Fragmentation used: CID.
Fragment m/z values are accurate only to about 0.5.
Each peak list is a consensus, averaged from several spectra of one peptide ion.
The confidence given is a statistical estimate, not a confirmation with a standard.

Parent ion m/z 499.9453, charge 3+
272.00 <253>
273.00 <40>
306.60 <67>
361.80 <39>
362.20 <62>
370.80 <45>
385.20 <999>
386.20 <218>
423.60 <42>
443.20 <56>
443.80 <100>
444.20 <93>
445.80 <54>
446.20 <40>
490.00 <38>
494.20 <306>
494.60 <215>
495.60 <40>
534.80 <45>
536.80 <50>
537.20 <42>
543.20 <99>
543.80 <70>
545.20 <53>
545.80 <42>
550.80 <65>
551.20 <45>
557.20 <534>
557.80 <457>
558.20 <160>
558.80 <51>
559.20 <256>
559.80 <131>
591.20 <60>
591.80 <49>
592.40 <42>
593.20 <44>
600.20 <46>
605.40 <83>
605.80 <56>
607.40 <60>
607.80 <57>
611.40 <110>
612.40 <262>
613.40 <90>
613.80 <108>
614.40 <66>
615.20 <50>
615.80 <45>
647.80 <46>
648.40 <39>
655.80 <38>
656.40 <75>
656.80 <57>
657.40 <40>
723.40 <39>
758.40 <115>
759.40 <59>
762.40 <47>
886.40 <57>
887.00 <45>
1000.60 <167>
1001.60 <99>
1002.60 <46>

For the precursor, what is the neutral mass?
Applying (m/z − 1.00728) × 3 yields 1496.814 Da.

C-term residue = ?
R = arginine.

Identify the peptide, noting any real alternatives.
WPVDLFQNLLPR
Posterior probability: 99%
Lower-ranked matches: none

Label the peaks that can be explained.
- 272.00: y2
- 385.20: y3
- 386.20: y3 M+1
- 443.80: b7^2
- 494.20: prec-H2O^3
- 557.20: b9^2
- 611.40: b5
- 612.40: y5
- 613.40: y5 M+1
- 613.80: b10^2
- 656.40: y11^2
- 758.40: b6
- 759.40: b6 M+1
- 886.40: b7
- 1000.60: y8 or b8

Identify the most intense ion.
At m/z 385.20 the ion is y3, which denotes the last 3 residues (LPR), charge 1+.